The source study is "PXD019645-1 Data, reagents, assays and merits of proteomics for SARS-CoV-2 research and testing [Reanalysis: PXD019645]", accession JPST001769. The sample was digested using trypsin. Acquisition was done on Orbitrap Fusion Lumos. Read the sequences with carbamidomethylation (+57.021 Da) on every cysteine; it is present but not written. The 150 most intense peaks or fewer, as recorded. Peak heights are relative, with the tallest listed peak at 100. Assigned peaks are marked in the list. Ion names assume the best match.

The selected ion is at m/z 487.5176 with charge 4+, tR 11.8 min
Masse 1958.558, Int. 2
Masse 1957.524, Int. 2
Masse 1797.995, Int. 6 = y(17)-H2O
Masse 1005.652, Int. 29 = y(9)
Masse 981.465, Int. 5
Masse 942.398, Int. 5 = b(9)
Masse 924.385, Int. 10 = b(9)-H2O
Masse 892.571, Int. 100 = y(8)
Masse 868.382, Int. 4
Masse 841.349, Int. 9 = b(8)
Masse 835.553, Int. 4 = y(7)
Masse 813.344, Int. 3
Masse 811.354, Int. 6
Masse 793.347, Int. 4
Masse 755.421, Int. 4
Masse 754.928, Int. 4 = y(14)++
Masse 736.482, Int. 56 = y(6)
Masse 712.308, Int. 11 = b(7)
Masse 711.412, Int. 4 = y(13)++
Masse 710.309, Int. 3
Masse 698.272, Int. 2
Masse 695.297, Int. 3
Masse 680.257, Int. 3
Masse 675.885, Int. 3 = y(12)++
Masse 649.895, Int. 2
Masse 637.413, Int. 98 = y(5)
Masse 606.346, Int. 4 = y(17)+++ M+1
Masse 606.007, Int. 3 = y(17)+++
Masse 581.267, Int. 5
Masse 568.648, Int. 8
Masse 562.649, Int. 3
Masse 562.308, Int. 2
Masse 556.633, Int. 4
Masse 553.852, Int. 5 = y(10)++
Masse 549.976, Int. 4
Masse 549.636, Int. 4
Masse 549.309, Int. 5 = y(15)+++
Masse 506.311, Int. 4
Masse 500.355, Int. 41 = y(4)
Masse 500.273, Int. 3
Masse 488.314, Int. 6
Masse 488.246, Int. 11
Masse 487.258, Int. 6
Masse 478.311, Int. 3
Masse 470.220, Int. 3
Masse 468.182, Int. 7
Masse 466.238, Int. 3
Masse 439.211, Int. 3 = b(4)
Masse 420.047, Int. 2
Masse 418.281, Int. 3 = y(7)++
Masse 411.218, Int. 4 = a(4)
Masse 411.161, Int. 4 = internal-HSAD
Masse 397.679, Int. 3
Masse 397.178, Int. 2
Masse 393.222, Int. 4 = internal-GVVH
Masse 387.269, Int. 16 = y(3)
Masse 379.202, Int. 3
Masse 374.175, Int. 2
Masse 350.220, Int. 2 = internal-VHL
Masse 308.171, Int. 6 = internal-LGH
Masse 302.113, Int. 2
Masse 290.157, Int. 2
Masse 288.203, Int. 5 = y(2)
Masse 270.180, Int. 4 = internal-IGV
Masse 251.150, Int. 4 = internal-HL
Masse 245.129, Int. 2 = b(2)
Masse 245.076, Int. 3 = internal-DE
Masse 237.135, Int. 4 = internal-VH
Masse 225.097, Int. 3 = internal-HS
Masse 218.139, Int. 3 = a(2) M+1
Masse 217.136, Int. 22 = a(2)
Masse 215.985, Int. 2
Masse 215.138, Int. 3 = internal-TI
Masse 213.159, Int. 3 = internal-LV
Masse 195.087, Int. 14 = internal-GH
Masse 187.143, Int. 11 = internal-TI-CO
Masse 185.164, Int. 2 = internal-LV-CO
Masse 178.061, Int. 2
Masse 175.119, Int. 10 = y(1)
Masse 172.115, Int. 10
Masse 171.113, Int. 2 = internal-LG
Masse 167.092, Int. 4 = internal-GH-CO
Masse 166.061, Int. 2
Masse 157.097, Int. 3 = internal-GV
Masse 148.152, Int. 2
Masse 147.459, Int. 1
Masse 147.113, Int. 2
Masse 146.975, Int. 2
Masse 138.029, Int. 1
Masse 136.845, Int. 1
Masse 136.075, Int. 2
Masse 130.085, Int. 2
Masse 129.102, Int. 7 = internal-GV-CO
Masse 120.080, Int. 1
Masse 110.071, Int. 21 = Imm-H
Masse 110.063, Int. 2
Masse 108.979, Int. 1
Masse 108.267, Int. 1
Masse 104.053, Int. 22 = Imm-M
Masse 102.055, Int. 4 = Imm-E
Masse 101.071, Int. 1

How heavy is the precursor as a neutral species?
It comes to 1946.041 Da, via (m/z − 1.00728) × 4.

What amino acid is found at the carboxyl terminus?
It is arginine (R).

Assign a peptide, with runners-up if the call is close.
#1 MLGHSADETIGVVHLVLR	firm, 99%

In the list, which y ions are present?
y1, y2, y3, y4, y5, y6, y7, y8, y9, y10, y12, y13, y14, y15 and y17.